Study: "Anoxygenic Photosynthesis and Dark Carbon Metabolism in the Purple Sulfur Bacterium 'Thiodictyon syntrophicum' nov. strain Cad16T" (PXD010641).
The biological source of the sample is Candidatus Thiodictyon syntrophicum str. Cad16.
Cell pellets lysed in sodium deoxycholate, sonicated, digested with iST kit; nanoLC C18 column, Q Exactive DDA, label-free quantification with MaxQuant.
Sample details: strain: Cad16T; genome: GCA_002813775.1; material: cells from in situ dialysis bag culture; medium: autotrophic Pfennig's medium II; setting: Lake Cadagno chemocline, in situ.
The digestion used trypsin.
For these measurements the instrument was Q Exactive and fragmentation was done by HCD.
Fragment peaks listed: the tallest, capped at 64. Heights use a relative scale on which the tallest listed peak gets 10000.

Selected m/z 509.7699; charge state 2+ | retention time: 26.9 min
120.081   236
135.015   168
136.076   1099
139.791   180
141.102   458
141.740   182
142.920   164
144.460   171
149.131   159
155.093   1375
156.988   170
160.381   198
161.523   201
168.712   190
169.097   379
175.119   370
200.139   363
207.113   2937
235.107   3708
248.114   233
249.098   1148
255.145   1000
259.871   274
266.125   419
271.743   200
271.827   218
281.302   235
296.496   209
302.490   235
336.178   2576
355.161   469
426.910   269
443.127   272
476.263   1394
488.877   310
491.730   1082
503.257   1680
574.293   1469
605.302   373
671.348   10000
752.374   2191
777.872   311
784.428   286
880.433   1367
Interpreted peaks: 175.119 = y1, 503.257 = y5, 574.293 = y6, 671.348 = y7, 336.178 = y7^2, 784.428 = y8, 235.107 = b2, 207.113 = a2, 141.102 = PA-28 internal, 169.097 = PA internal, 355.161 = PAGE internal, 136.076 = imm(Y)
Proposed peptides:
1. AYIPAGEAAR (99%)
Calculated monoisotopic mass: 1017.5243 Da; Bond coverage: 5 of 9; Neutral mass: 1017.525 Da; Order not fixed by the main ion series: A1-Y2, G6-A9